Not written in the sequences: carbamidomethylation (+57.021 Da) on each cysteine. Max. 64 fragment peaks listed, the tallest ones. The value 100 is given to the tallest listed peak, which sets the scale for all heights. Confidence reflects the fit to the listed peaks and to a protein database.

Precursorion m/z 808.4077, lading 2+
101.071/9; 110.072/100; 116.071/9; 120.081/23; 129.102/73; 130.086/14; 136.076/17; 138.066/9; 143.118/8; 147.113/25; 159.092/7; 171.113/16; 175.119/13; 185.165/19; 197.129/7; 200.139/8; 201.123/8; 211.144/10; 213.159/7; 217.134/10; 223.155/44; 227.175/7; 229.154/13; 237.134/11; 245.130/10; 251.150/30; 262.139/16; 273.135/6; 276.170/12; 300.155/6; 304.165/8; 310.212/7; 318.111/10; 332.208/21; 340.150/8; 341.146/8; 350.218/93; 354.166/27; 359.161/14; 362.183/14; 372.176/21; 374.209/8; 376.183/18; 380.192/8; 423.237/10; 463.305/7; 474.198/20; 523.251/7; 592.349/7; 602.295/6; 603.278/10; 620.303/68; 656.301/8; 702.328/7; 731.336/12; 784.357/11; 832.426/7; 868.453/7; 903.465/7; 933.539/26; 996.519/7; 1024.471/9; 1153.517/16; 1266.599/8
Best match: LVHIEFEQPFNDK
Reliability: 99%
Modified residues: none; Chemical formula: C75H110N18O22; Error: -2.1 ppm; Intensity explained: 70%; Backbone bonds with an ion: 10 of 12; Protein: Phosphoribosylformylglycinamidine synthase (NCU08685, Q7S8V0); Location: 115-127; Precursor neutral mass: 1614.801 Da; Order not shown by the fragments: L1-V2, F6-E7
Fragment ions:
101.071/9 = immonium Q; 110.072/100 = immonium H; 116.071/9 = ?; 120.081/23 = immonium F; 129.102/73 = y1-18; 130.086/14 = y1-17; 136.076/17 = ?; 138.066/9 = ?; 143.118/8 = ?; 147.113/25 = y1; 159.092/7 = ?; 171.113/16 = ?; 175.119/13 = ?; 185.165/19 = a2; 197.129/7 = ?; 200.139/8 = ?; 201.123/8 = ?; 211.144/10 = ?; 213.159/7 = b2; 217.134/10 = int(PF-28); 223.155/44 = int(HI-28); 227.175/7 = ?; 229.154/13 = ?; 237.134/11 = int(VH); 245.130/10 = int(PF); 251.150/30 = int(HI); 262.139/16 = y2; 273.135/6 = ?; 276.170/12 = ?; 300.155/6 = ?; 304.165/8 = ?; 310.212/7 = ?; 318.111/10 = ?; 332.208/21 = b3-18; 340.150/8 = ?; 341.146/8 = ?; 350.218/93 = b3; 354.166/27 = ?; 359.161/14 = y3-17; 362.183/14 = int(HIE-18); 372.176/21 = ?; 374.209/8 = ?; 376.183/18 = y3; 380.192/8 = int(HIE); 423.237/10 = ?; 463.305/7 = b4; 474.198/20 = int(PFND); 523.251/7 = y4; 592.349/7 = b5; 602.295/6 = y5-18; 603.278/10 = y5-17; 620.303/68 = y5; 656.301/8 = ?; 702.328/7 = y11(2+); 731.336/12 = y6-17; 784.357/11 = ?; 832.426/7 = ?; 868.453/7 = b7; 903.465/7 = ?; 933.539/26 = ?; 996.519/7 = b8; 1024.471/9 = y8; 1153.517/16 = y9; 1266.599/8 = y10

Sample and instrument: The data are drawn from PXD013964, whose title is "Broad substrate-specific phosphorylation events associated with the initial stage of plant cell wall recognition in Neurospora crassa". Derived from Neurospora crassa. Sample conditions: strain: FGSC 2489; genotype: wild type; medium: Vogel's salts, pre-grown on 2% sucrose; treatment: glucomannodextrins; dose: 2 mM; time: 2 minute. enzyme=trypsin. Instrument = Q Exactive.